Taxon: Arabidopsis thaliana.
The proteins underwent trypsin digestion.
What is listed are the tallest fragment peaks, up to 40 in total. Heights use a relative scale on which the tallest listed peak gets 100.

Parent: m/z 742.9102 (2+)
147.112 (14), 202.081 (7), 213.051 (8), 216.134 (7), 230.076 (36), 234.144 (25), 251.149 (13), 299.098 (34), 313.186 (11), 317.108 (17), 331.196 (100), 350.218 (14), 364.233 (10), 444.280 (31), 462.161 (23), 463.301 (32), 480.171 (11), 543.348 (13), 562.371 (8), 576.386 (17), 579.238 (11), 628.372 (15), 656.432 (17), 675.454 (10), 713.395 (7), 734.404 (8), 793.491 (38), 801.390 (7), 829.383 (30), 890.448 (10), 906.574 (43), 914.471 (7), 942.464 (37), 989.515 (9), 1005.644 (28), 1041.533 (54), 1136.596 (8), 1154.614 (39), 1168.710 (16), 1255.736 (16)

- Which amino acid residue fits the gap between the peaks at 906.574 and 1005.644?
  Peak-to-peak difference 99.070; matches valine (V), residue mass 99.068.

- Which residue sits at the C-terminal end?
  Lysine, K.

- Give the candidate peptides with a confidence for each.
  NDSYVLHLVLPSK (high)

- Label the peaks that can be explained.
  147.112 [y1] | 202.081 [a2] | 213.051 [b2-NH3] | 216.134 [y2-H2O] | 230.076 [b2] | 234.144 [y2] | 251.149 [int. LH] | 299.098 [b3-H2O] | 313.186 [y3-H2O] | 317.108 [b3] | 331.196 [y3] | 350.218 [int. VLH] | 364.233 [int. LHL] | 444.280 [y4] | 462.161 [b4-H2O] | 463.301 [int. VLHL] | 480.171 [b4] | 543.348 [y5] | 579.238 [b5] | 628.372 [y11^2] | 656.432 [y6] | 793.491 [y7] | 801.390 [a7] | 829.383 [b7] | 906.574 [y8] | 914.471 [a8] | 942.464 [b8] | 1005.644 [y9] | 1041.533 [b9] | 1136.596 [b10-H2O] | 1154.614 [b10] | 1168.710 [y10] | 1255.736 [y11]

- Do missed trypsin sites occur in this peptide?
  None.

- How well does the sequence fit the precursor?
  From the calculated m/z, 742.9090, an error of +1.6 ppm follows.

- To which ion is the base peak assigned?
  m/z 331.196, ion y3, the last 3 residues (PSK), charge 1+.

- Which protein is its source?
  26S proteasome regulatory subunit 8 homolog A (RPT6A, Q9C5U3), residues 130 to 142 (other genes whose proteins hold it: 2).